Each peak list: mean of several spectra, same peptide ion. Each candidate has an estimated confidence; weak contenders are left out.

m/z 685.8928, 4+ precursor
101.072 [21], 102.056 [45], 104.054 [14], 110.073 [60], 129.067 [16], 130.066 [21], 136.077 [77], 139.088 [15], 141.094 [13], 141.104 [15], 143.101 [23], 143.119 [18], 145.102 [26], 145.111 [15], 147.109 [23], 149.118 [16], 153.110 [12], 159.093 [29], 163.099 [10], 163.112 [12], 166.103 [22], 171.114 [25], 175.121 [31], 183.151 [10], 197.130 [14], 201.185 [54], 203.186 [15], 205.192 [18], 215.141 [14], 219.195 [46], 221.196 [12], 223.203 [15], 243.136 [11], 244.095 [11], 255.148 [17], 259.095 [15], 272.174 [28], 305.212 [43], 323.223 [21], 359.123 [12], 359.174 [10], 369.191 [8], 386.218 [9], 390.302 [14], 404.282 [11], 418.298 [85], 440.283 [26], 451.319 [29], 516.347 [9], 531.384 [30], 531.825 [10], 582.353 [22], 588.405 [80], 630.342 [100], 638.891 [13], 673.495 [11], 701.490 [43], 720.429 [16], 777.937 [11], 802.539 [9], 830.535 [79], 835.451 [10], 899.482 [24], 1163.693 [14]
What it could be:
1) (+304.21)-ILGLEIGADDYITK(+304.21)PFNPR (confidence 0.99)
Modifications: an iTRAQ 8-plex tag on the N-terminus and an iTRAQ 8-plex tag on K14
Chemical formula: C112[13C]14H202N30[15N]2O35
Monoisotopic mass: 2739.5421 Da
Explained intensity: 62%
Assignments:
y5 630.342
b1 418.298
b3 588.405
b5 830.535
imm. Y 136.077
imm. E 102.056
intact tag 305.212
b4 701.490
y1 175.121
b2 531.384
y2 272.174
internal LG 171.114
y13(2+) 899.482
y7(2+) 582.353
internal GA-CO 101.072
internal LG-CO 143.119
y2-NH3 255.148
y9(2+) 720.429
internal GA 129.067
y7 1163.693
internal IT 215.141
a1 390.302
internal IT-H2O 197.130
y8(2+) 638.891
internal GADD 359.123
internal GAD 244.095
y10(2+) 777.937
internal LE 243.136
a4 673.495
y11(2+) 835.451
y6(2+) 531.825
internal PFN 359.174
y3 386.218
a5 802.539
y3-NH3 369.191

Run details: Organism of origin: Escherichia coli. Fragmentation technique: HCD.